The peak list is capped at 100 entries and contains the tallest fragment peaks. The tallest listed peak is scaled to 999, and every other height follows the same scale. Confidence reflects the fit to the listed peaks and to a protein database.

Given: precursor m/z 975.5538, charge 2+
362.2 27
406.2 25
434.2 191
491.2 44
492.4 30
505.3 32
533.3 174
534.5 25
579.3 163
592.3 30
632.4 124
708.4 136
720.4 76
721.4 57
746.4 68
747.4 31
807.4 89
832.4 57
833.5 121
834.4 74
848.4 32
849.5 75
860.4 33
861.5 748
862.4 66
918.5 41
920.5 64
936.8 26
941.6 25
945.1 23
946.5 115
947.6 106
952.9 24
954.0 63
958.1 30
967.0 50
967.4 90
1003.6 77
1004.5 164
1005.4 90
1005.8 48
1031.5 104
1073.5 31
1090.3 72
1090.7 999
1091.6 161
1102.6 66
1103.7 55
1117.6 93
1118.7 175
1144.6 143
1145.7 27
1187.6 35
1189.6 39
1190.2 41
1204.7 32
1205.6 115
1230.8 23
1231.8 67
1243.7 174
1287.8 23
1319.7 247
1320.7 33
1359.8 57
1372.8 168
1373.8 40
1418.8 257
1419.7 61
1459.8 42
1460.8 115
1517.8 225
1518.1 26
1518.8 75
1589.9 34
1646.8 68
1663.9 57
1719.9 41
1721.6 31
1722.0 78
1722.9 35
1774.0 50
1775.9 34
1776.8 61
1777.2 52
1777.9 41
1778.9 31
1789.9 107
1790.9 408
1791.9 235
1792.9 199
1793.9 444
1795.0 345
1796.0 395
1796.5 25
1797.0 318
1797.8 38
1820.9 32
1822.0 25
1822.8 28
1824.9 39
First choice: (tmtpro)-GETQILGVTTLNMLR (0.90)
Elemental formula: C78[13C]7H149N21[15N]2O26S; Calculated mass: 1949.0940 Da; Matched intensity: 14%; Protein: Polyribonucleotide nucleotidyltransferase (pnp, A0ABY3WHJ1); Residues: 370-384; Species: Streptomyces formicae; Precursor neutral mass: 1949.093 Da
Annotation: 533.3 is y4 | 1004.5 is y9 | 833.5 is b5 | 946.5 is b6 | 1117.6 is y10 | 1005.4 is y9+i | 967.4 is p-NH3²⁺ | 1003.6 is b7 | 720.4 is b4 | 834.4 is b5+i | 1102.6 is b8 | 1103.7 is b8+i | 491.2 is b2 | 1459.8 is y13 | 918.5 is a6 | 1775.9 is b14 | 848.4 is y7 | 592.3 is b3 | 362.2 is b1 | 534.5 is y4+i | 1230.8 is y11 | 1287.8 is b10-NH3

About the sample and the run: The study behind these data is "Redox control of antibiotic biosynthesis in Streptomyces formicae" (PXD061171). Derived from Streptomyces formicae. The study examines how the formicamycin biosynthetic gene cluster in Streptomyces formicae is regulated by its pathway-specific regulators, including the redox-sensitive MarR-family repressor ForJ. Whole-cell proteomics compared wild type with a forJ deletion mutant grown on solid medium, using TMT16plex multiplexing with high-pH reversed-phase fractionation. Proteolysis: trypsin. Instrument: Orbitrap Eclipse (fragmentation by CID). Fragments were measured at unit resolution, so match them within 0.5 m/z.